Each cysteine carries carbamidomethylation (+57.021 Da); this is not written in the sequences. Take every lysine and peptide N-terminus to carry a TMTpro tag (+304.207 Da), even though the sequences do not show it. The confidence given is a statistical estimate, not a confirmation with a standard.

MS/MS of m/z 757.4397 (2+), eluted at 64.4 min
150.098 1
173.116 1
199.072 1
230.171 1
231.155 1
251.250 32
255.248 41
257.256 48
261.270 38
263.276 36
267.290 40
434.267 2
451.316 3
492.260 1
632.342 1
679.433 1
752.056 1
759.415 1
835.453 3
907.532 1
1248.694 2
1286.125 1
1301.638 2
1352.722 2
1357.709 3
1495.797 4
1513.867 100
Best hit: QSSEVEVK
Confidence: 45%
Precursor neutral mass: 1512.865 Da
Fragment ions:
* 451.316 = y1
* 679.433 = y3
* 907.532 = y5
* 835.453 = b5
* 1513.867 = parent

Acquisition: Material from Cricetulus griseus was analysed. The sample: run type: fraction series; strain: CHO-K1 GS; material: cells; extract: tryptic peptides, high pH reversed-phase fraction; fraction: fraction 1. Proteolytic enzyme: trypsin. The instrument was timsTOF Pro.